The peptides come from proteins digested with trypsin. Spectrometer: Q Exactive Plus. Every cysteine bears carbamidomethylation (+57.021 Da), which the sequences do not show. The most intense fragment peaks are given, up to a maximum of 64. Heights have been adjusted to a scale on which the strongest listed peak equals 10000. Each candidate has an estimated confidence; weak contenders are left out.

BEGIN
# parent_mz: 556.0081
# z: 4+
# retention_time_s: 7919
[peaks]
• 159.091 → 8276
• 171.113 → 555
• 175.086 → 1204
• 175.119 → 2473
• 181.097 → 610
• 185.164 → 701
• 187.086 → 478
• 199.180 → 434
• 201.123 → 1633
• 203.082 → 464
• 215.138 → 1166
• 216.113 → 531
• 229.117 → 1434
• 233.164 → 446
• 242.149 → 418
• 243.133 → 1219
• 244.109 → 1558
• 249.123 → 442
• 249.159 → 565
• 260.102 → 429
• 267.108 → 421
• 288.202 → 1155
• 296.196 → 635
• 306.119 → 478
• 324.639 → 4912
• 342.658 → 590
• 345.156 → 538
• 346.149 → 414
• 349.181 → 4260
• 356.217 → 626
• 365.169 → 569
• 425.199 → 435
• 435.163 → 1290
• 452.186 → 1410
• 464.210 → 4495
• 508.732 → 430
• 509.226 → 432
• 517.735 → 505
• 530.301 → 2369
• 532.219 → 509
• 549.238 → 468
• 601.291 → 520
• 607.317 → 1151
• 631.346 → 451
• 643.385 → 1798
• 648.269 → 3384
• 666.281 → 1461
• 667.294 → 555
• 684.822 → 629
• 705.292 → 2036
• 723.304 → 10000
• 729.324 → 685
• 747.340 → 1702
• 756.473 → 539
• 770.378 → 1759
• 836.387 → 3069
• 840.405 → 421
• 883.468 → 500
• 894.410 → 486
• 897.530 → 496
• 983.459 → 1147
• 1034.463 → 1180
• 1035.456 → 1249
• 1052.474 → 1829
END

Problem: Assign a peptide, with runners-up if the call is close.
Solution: QGHEPPTFTGWFLGW(ox)DSSR
Probability correct: 0.90

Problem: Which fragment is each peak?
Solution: 159.091 (W immonium); 171.113 (internal LG); 175.119 (y1); 216.113 (internal GW-28); 244.109 (internal GW); 249.123 (internal TF); 260.102 (internal GW(ox)); 267.108 (internal HE); 306.119 (b3-17); 324.639 (y5-18^2); 345.156 (internal TGW); 349.181 (y3); 365.169 (b7-18^2); 425.199 (internal EPPT); 435.163 (b4-17); 452.186 (b4); 464.210 (y4); 517.735 (b10-18^2); 549.238 (b5); 648.269 (y5-18); 666.281 (y5); 705.292 (y6-18); 723.304 (y6); 729.324 (b7-18); 747.340 (b7); 836.387 (y7); 894.410 (b8); 983.459 (y8); 1034.463 (b10-18); 1035.456 (b10-17); 1052.474 (b10)

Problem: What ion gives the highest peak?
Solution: Identity of m/z 723.304: y6 - the last 6 residues (GWDSSR), charge 1+.

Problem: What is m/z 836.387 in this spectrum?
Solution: Ion: y7. m/z: 836.387. Corresponds to the last 7 residues (LGWDSSR), charge 1+.

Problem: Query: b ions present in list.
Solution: b4, b5, b7, b8 and b10.

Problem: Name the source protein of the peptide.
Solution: Scinderin (Scin, Q60604), residues 696 to 714.